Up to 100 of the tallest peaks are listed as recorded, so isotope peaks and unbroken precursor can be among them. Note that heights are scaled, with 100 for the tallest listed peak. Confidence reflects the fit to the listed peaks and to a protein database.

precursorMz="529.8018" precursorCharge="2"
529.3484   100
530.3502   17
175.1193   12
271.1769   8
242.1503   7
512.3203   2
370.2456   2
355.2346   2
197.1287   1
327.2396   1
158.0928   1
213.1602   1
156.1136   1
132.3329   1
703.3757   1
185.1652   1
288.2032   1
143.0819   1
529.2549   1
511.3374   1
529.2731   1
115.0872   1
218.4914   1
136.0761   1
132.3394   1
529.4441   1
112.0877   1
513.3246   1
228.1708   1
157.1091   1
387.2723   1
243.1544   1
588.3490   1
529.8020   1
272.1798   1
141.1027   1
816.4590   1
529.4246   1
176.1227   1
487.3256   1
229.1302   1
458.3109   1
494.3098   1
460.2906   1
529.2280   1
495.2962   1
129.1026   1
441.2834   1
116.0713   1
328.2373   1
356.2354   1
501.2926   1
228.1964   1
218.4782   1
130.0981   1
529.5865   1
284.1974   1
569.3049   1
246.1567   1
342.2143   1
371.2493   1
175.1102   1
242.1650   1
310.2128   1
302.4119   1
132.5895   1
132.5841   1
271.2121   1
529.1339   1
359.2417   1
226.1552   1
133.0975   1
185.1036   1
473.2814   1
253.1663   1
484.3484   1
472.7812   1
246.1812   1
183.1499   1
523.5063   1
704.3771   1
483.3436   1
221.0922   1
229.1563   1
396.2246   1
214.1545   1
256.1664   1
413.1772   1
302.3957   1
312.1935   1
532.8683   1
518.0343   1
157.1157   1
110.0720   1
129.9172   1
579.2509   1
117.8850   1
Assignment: K[GG]LDQTIAR [confident, 99%]
Modified residues: a diglycine remnant of ubiquitin on K1
Elemental formula: C44H79N15O15
Calculated mass: 1057.5880 Da
Error: +1.0 ppm
Explained intensity: 10%
Cleavages seen: 7 of 7
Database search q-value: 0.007
Protein match: SWI/SNF-related matrix-associated actin-dependent regulator of chromatin subfamily D member 2 (SMARCD2, Q92925)
Residues: 168-175
Stretches of unproven order: none
Labelled peaks:
| m/z | ion |
|---|---|
| 175.1193 | y1 |
| 158.0928 | y1-NH3 |
| 703.3757 | y6 |
| 112.0877 | R-NH3 immonium |
| 157.1091 | y1-H2O |
| 588.3490 | y5 |
| 529.8020 | p++ |
| 816.4590 | y7 |
| 176.1227 | y1 M+1 |
| 229.1302 | y2-NH3 |
| 460.2906 | y4 |
| 328.2373 | a2 |
| 246.1567 | y2 |
| 342.2143 | y3-NH3 |
| 359.2417 | y3 |
| 704.3771 | y6 M+1 |

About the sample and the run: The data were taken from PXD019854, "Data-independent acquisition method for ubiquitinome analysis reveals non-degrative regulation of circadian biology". Sample organism: Homo sapiens. Experimental condition: strain: U2OS; material: cells; treatment: MG132 (proteasome inhibitor); dose: 10 µM; time: 4 h; medium: DMEM with 10% fetal bovine serum; extract: diGly (K-ε-GG) antibody enrichment; fraction: pool P1. Digestion was done with trypsin. MS2 spectra: HCD, acquired on Q Exactive.